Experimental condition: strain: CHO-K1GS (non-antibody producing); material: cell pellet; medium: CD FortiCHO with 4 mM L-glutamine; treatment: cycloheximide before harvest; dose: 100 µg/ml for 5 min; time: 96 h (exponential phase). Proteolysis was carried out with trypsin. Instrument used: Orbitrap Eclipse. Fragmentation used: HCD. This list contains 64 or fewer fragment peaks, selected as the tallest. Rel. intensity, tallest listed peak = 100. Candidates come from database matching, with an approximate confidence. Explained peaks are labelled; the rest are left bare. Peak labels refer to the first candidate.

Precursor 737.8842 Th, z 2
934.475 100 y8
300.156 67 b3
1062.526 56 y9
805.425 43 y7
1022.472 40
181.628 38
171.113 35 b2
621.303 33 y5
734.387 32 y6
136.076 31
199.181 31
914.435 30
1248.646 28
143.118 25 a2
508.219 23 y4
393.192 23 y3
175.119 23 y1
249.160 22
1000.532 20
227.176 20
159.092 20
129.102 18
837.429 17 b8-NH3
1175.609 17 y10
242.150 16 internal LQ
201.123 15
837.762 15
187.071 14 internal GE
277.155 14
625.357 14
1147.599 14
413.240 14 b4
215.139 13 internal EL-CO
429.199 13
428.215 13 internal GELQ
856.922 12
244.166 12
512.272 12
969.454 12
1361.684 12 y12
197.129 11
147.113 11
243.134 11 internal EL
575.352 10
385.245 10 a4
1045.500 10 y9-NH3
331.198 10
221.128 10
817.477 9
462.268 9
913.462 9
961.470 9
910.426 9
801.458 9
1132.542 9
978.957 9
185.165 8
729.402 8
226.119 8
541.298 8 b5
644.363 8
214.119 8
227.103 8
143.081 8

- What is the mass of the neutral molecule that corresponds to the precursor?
  Taking the proton mass 1.00728 off the m/z and then multiplying by 2 gives 1473.754 Da.

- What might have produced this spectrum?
  IGELQEALLDMSR
Reliability: 0.99
Likely interfering peptide: ILTFDQLALESPK/2 at m/z 737.91, with y1 147.113, b2 227.176, y2 244.166, y3 331.198, y6 644.363, y9 1000.532, y10 1147.599, y11 1248.646